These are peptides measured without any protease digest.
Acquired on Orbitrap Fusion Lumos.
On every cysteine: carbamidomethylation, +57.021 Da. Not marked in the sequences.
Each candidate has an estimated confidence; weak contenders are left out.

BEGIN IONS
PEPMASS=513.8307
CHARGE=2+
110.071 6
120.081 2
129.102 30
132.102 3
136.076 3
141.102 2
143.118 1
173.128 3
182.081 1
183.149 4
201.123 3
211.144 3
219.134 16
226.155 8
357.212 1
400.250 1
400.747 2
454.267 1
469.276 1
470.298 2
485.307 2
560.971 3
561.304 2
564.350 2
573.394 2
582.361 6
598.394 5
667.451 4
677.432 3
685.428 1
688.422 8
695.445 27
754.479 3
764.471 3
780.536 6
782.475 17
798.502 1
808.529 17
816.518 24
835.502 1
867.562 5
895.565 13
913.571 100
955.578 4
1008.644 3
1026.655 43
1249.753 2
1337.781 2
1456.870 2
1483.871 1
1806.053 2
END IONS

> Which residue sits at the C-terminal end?
L/I = leucine or isoleucine.

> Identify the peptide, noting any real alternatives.
LPKDKLISL - 99%

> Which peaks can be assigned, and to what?
y8 = 913.571, parent = 1026.655, b6 = 695.445, y7 = 816.518, b7 = 808.529, y2 = 219.134, b8 = 895.565, y6 = 688.422, internal-PK = 226.155, a7 = 780.536, b5 = 582.361, a8 = 867.562, a6 = 667.451, a2 = 183.149, b6-H2O = 677.432, y1 = 132.102, b2 = 211.144, y2-H2O = 201.123, internal-DKLI = 470.298, internal-KDKL = 485.307, b5-H2O = 564.350, y5 = 573.394, b4 = 454.267, internal-DKL = 357.212, internal-PKDK = 469.276, y7-NH3(2+) = 400.250, y7-H2O = 798.502

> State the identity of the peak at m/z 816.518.
It is y7 at m/z 816.518: the last 7 residues (KDKLISL), charge 1+.